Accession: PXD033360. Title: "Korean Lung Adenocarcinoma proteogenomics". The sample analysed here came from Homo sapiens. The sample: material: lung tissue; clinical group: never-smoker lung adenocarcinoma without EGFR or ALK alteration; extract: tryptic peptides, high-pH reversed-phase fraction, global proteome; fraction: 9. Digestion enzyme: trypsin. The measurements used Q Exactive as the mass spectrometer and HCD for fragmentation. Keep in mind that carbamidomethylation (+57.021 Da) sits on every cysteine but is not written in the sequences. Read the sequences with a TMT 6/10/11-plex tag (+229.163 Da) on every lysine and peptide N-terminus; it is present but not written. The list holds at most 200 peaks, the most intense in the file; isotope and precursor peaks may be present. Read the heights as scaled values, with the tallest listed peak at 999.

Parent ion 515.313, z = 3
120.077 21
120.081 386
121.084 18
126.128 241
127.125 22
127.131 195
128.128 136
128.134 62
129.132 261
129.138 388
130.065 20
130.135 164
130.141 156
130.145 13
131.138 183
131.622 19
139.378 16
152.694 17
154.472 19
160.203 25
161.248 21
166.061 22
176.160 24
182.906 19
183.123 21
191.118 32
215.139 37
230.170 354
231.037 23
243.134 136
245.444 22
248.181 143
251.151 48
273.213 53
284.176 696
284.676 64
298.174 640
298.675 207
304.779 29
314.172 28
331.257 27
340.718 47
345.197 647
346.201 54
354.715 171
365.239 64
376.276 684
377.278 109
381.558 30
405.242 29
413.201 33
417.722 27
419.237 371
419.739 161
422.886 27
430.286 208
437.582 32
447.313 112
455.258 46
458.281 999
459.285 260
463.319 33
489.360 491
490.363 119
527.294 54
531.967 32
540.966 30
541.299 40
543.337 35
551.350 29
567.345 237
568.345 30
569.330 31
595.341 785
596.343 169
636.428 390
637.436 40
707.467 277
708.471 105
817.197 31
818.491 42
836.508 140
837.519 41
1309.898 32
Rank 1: DLHLEAFLK [very strong, 99%]
Bonds covered: 8 of 8; Organism: Homo sapiens; Measured neutral mass: 1542.917 Da; Order not shown by the fragments: none
Identified fragments: Imm-F (120.081) | Imm-F isotope (121.084) | reporter (126.128) | reporter (127.125) | reporter (127.131) | reporter (128.128) | reporter (128.134) | reporter (129.132) | reporter (129.138) | reporter (130.135) | reporter (130.141) | reporter (130.145) | reporter (131.138) | int(LE-CO) (215.139) | intact tag (230.170) | int(LE) (243.134) | int(LH) (251.151) | b3^2 (298.174) | b3^2 isotope (298.675) | int(LEA) (314.172) | b1 (345.197) | b1 isotope (346.201) | b4^2 (354.715) | y1 (376.276) | y1 isotope (377.278) | b5^2 (419.237) | b5^2 isotope (419.739) | a2 (430.286) | b2 (458.281) | b2 isotope (459.285) | y2 (489.360) | y2 isotope (490.363) | a3 (567.345) | a3 isotope (568.345) | b3 (595.341) | b3 isotope (596.343) | y3 (636.428) | y3 isotope (637.436) | y4 (707.467) | y4 isotope (708.471) | y5-H2O (818.491) | y5 (836.508)